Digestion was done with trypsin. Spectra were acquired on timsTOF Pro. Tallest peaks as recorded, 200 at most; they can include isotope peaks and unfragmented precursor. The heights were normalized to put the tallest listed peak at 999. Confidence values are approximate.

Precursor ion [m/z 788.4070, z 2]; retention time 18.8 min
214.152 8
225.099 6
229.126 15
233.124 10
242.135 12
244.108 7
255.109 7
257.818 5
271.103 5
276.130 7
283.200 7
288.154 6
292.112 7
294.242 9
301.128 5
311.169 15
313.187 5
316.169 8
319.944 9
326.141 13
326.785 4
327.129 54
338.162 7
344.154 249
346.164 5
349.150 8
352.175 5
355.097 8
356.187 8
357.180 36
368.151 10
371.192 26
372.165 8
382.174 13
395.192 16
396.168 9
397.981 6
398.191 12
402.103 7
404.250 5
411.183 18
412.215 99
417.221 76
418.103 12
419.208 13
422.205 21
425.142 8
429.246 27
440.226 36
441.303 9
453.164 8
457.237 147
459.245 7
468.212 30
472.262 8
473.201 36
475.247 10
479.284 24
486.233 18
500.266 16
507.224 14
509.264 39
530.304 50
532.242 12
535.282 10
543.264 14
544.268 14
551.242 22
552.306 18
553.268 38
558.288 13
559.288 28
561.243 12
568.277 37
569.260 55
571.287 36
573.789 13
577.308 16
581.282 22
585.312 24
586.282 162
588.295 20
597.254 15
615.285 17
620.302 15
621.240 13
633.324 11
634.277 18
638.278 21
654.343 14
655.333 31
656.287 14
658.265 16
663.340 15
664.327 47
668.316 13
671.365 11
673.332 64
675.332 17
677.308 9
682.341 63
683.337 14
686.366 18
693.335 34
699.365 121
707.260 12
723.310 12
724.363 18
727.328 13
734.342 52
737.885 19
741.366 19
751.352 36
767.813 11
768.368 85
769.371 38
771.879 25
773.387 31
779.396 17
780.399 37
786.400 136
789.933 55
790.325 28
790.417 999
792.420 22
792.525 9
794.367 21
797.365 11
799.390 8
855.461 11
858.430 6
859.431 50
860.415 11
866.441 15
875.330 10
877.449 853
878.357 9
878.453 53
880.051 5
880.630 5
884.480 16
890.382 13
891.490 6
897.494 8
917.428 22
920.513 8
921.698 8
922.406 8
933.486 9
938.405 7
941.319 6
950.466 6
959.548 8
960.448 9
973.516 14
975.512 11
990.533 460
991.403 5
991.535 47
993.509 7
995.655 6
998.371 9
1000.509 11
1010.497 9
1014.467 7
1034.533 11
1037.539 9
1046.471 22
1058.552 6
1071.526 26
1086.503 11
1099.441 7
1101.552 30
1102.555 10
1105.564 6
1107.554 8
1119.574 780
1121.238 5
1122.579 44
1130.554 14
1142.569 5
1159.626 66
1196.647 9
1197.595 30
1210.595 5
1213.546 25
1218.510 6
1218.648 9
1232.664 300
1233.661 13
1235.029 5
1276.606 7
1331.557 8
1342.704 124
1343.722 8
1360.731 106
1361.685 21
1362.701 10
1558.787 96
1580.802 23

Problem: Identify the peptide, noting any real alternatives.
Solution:
#1 TNQIELSPYLQNR - firm, 99%

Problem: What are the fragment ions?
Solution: y3 417.221, y4 530.304, y6 790.417, y7 877.449, y8 990.533, y9 1119.574, y10 1232.664, y11 1360.731, y12(2+) 737.885, b3 344.154, b4 457.237, b5 586.282, b6 699.365, b7 786.400, y6-NH3 773.387, y7-H2O 859.431, y7-NH3 860.415, y8-NH3 973.516, y9-H2O 1101.552, y11-H2O 1342.704, b3-H2O 326.141, b3-NH3 327.129, b5-H2O 568.277, b5-NH3 569.260, b6-NH3 682.341, b10-NH3 1142.569, a4 429.246, a5 558.288, p-H2O(2+) 779.396, internal QIE 371.192, y7 13C 878.453, y8 13C 991.535, y9-H2O 13C 1102.555, y10 13C 1233.661